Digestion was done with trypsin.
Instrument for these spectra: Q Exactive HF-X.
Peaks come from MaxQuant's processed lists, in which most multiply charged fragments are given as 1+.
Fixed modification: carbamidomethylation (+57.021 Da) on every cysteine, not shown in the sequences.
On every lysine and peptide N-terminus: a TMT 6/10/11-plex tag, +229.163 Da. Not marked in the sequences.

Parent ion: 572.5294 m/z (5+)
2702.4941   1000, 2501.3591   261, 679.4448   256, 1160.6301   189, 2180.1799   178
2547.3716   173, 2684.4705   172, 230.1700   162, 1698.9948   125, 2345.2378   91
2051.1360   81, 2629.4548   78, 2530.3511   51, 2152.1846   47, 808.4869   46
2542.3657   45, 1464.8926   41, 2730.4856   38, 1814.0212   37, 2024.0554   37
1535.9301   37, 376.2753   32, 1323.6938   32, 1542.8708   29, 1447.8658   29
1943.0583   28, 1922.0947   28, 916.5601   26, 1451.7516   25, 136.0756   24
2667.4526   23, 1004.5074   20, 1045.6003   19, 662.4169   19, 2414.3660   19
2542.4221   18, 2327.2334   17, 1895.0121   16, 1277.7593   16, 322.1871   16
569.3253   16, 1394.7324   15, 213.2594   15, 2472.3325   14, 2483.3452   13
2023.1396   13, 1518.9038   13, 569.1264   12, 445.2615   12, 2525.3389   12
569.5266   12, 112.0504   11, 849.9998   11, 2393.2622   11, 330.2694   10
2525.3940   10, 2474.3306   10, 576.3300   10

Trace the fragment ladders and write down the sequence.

The 5+ precursor at m/z 572.5294 corresponds to a neutral mass of 2857.611 Da.

Start at 19.018 (water plus a proton) and follow the y series from the C-terminus:
y1 376.2753: +357.2575 = K(+229.16)
y3 679.4448: +303.1695 = a gap (could be F + R, in either order)
y4 808.4869: +129.0421 = E
y(n) 1464.8926: +656.4057 = an open gap
y(n) 1535.9301: +71.0375 = A
y(n) 1698.9948: +163.0647 = Y
y(n) 1814.0212: +115.0264 = D
y(n) 1943.0583: +129.0371 = E
y(n) 2414.3660: +471.3077 = a gap (could be K(+229.16) + N, in either order)
y(n) 2542.4221: +128.0561 = Q
What remains between the final y ion and the whole peptide (MH+)? 316.20 = S with the terminal +229.16

Beginning at a proton (1.007), read the b ions from the N-terminus:
b2 445.2615: +444.2542 = a gap (could be N + T, or Q + S, after taking off the terminal +229.16, in either order)
b4 916.5601: +471.2986 = a gap (could be K(+229.16) + N, in either order)
b5 1045.6003: +129.0402 = E
b6 1160.6301: +115.0298 = D
b7 1323.6938: +163.0637 = Y
b8 1394.7324: +71.0386 = A
b9 1451.7516: +57.0192 = G
b11 1922.0947: +470.3431 = a gap (could be K(+229.16) + L/I, in either order)
b12 2051.1360: +129.0413 = E
b13 2180.1799: +129.0439 = E
b14 2327.2334: +147.0535 = F
b15 2483.3452: +156.1118 = R
Remaining mass between the last b ion and MH+ - H2O: 357.26 = K(+229.16)

These singly charged ions give only part of the sequence: SQ[471.2986 Da]EDYAG[470.3431 Da]EEFRK.

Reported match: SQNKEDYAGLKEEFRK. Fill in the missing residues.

NK[+229.1629] accounts for the 471.2986 gap (calc. 471.301).
LK[+229.1629] accounts for the 470.3431 gap (calc. 470.342).
Its calculated mass is 2857.611 Da, and the precursor gives 2857.611.

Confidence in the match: very strong, 99%
Ion assignments: immonium Y 136.08, intact tag 230.17, y1 376.28, b2 445.26, precursor-NH3^5+ 569.13, precursor-NH3^5+ isotope 569.33, precursor-NH3^5+ 2nd isotope 569.53, y3-NH3 662.42, y3 679.44, y4 808.49, y10^2+ 850.00, b4 916.56, b5 1045.60, b6 1160.63, y6-NH3 1277.76, b7 1323.69, b8 1394.73, y8-NH3 1447.87, b9 1451.75, y8 1464.89, y9-NH3 1518.90, y9 1535.93, y10 1698.99, y11 1814.02, b11 1922.09, y12 1943.06, a12 2023.14, b12 2051.14, a13 2152.18, b13 2180.18, b14 2327.23, y14 2414.37, b15 2483.35, y15-NH3 2525.39, y15 2542.42